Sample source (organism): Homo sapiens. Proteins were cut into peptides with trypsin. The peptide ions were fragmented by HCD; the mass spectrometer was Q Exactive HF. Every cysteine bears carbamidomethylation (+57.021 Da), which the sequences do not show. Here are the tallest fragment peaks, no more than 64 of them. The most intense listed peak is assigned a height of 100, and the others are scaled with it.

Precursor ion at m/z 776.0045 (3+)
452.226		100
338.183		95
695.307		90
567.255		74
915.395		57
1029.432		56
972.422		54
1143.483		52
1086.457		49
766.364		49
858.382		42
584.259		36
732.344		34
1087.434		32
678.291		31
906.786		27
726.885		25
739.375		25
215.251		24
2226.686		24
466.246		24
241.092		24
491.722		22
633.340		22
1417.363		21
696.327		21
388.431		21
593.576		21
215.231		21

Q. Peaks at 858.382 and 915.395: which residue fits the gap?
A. Between the peaks lies a gap of 57.013, matching glycine (G), for which the residue mass is 57.021.

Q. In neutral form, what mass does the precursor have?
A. 2324.992 Da, obtained as 3 × (m/z − 1.00728).

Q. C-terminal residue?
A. Arginine (R)

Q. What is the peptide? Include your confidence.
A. K[+72.0211]HQGGWTDGGSGGGGGYQDGGYR
Reliability: good, 90%

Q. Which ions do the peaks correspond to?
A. 338.183 b2; 452.226 y4; 466.246 b3; 491.722 b8²⁺; 567.255 y5; 678.291 y6-NH3; 695.307 y6; 766.364 b6; 858.382 y7; 915.395 y8; 972.422 y9; 1029.432 y10; 1086.457 y11; 1143.483 y12

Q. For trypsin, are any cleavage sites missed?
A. No missed cleavages.

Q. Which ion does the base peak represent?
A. m/z 452.226: y4, the last 4 residues (GGYR), charge 1+.

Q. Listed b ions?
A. b2, b3, b6 and b8.

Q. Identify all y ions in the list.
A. y4, y5, y6, y7, y8, y9, y10, y11 and y12.